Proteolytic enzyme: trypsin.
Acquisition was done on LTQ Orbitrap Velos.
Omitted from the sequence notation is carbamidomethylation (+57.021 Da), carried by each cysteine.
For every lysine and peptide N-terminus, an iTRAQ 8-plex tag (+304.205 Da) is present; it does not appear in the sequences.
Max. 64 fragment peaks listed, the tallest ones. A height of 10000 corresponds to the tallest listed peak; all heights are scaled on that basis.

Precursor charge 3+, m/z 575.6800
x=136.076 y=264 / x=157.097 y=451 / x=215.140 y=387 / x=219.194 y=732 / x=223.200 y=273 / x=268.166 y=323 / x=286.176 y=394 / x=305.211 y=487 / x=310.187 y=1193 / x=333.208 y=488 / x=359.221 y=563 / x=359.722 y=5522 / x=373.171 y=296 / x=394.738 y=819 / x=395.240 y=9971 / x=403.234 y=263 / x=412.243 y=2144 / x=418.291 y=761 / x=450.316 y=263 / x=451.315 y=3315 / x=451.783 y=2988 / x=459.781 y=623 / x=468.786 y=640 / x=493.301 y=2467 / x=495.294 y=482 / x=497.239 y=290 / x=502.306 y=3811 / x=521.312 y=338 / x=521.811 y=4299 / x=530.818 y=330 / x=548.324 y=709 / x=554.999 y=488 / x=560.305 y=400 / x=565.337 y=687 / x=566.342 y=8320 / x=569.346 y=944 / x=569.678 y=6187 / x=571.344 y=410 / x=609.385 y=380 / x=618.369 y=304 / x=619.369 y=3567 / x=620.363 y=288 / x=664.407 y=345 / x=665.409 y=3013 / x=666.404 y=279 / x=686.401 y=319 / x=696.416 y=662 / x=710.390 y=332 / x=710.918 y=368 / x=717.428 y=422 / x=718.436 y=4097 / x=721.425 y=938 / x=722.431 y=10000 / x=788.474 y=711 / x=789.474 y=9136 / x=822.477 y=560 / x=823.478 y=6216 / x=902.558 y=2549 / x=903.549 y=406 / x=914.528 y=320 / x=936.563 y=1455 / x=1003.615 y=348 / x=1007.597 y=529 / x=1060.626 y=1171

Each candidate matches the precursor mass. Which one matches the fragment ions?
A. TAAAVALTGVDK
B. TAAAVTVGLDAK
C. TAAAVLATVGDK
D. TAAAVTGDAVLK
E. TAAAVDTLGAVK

Selected: A, TAAAVALTGVDK. b and y ions matched to peaks: 15 for A, 5 for B, 11 for C, 5 for D and 5 for E.

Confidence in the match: 99%
Fragment matches: 722.431: y4 | 789.474: b6 | 566.342: y2 | 823.478: y5 | 569.678: p-H2O³⁺ | 718.436: b5 | 619.369: b4 | 451.315: y1 | 665.409: y3 | 902.558: b7 | 412.243: y5²⁺ | 936.563: y6 | 1060.626: b9 | 468.786: y6²⁺ | 459.781: y6-H2O²⁺ | 1007.597: y7 | 333.208: y3²⁺ | 305.211: cleaved tag | 495.294: y7-H2O²⁺ | 157.097: internal-GV | 286.176: internal-ALT | 215.140: internal-LT | 268.166: internal-ALT-H2O | 373.171: internal-TGVD | 403.234: y5-H2O²⁺